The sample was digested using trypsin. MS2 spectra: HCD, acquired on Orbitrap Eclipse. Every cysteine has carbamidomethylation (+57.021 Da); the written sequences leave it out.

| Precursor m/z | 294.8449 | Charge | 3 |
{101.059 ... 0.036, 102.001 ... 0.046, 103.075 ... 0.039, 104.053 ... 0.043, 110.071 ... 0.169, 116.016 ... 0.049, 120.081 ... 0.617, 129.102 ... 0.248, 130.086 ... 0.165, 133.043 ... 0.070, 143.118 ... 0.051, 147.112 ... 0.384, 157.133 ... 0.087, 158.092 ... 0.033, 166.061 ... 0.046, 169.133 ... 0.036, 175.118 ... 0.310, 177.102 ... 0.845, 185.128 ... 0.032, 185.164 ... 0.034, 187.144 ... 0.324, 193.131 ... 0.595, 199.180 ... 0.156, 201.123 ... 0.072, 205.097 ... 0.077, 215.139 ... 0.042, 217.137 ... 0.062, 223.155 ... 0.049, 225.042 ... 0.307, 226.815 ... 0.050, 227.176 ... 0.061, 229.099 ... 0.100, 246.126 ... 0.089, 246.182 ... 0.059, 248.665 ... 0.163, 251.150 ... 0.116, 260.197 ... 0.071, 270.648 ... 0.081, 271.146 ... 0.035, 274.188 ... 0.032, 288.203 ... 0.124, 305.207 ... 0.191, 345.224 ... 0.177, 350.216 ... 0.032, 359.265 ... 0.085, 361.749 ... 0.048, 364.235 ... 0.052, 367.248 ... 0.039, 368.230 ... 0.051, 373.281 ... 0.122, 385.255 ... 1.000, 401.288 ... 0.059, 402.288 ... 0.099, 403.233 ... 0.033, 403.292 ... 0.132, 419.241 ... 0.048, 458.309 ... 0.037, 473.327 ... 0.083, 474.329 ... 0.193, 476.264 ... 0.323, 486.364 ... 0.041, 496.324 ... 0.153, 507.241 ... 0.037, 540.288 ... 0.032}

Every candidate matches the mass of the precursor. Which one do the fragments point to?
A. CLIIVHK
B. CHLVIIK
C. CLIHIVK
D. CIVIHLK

Selected: C, CLIHIVK. How many b and y ions does each candidate match? 5 for A, 5 for B, 7 for C and 4 for D.

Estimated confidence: confident, 99%
Matched peaks: 147.11 [y1], 246.18 [y2], 359.27 [y3], 496.32 [y4], 248.67 [y4++], 305.21 [y5++], 361.75 [y6++], 129.10 [y1-H2O], 130.09 [y1-NH3], 133.04 [a1], 246.13 [a2], 110.07 [imm. H]